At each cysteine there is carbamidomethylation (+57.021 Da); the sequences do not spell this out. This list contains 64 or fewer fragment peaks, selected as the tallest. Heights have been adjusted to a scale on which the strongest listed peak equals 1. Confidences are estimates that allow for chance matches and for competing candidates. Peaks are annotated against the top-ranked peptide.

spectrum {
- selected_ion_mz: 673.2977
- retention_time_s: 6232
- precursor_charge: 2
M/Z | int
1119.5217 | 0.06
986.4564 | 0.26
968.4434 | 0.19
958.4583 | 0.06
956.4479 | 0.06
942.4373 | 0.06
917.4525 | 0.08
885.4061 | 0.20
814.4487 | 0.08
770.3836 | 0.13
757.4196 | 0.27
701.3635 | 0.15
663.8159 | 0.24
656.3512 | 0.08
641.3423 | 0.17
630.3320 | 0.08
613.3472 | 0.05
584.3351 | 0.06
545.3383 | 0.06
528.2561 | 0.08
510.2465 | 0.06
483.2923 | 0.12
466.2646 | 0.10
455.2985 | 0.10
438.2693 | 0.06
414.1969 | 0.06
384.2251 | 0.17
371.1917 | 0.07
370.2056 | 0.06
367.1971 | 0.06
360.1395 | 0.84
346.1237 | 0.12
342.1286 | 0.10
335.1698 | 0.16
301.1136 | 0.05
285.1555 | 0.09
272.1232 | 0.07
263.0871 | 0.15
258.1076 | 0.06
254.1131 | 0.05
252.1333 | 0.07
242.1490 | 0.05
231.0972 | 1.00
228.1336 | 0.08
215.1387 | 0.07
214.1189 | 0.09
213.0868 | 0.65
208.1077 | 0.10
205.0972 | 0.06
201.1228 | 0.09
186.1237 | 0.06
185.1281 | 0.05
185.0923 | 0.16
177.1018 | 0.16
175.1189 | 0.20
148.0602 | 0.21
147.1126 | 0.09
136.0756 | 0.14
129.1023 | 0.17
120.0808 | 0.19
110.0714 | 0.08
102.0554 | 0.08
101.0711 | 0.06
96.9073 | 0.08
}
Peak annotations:
Imm-E	102.0554
Imm-H	110.0714
Imm-F	120.0808
y(1)	148.0602
a(2)	177.1018
b(2)	205.0972
y(2)	263.0871
y(3)-H2O	342.1286
internal-EDT	346.1237
y(3)	360.1395
b(5)-H2O	510.2465
b(5)	528.2561
a(6)	613.3472
b(6)	641.3423
b(7)	770.3836
b(8)	885.4061
a(9)	958.4583
b(9)-H2O	968.4434
b(9)	986.4564
Sequence: GFVSHLEDTPDE
Assignment confidence: 0.99
Mods: none | Molecular formula: C58H84N14O23 | Error: -1.9 ppm | Bonds covered: 8 of 11 | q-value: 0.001 | Measured neutral mass: 1344.581 Da | Stretches of unproven order: G1-F2, V3-H5

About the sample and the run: The specimen is from Phormidium sp. OSCR. The sample: material: cell pellet; treatment: 13C-bicarbonate (2% 13C); setting: stirred photobioreactor, 16:8 h light:dark. Protein cleavage by trypsin. Instrument: Q Exactive; fragmentation: HCD.